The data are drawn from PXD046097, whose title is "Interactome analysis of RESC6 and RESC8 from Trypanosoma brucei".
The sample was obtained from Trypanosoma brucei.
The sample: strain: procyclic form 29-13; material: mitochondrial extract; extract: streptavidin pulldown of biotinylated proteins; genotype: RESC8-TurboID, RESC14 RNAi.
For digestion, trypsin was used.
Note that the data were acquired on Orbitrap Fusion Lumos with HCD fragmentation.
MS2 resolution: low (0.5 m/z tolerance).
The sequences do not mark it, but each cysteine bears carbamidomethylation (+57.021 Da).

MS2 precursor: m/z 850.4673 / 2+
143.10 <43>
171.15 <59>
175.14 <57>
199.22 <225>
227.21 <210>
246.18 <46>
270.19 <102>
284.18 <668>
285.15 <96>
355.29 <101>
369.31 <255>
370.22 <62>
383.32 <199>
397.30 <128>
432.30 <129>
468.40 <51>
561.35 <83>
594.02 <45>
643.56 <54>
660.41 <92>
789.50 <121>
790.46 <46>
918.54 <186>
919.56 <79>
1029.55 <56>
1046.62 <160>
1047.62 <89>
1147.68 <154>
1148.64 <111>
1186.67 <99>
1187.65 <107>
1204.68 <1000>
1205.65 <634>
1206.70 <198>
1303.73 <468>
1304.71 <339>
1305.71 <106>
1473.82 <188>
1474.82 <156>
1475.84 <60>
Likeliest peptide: ILGLVGTQEEVESVAR - 99%
PTMs: none
From protein: Electon transport protein SCO1/SCO2, putative (Tb09.160.1140, Q38FS2)
Observed mass: 1698.920 Da
Order taken from the database: S13-V14
Fragment ions: 175.14 is y1+, 199.22 is a2+, 227.21 is b2+, 246.18 is y2+, 284.18 is b3+, 369.31 is a4+, 397.30 is b4+, 432.30 is y4+, 468.40 is a5+, 561.35 is y5+, 594.02 is y11-H2O++, 660.41 is y6+, 789.50 is y7+, 790.46 is y7+ isotope, 918.54 is y8+, 919.56 is y8+ isotope, 1029.55 is y9-NH3+, 1046.62 is y9+, 1047.62 is y9+ isotope, 1147.68 is y10+, 1148.64 is y10+ isotope, 1186.67 is y11-H2O+, 1187.65 is y11-NH3+, 1204.68 is y11+, 1205.65 is y11+ isotope, 1303.73 is y12+, 1304.71 is y12+ isotope, 1473.82 is y14+, 1474.82 is y14+ isotope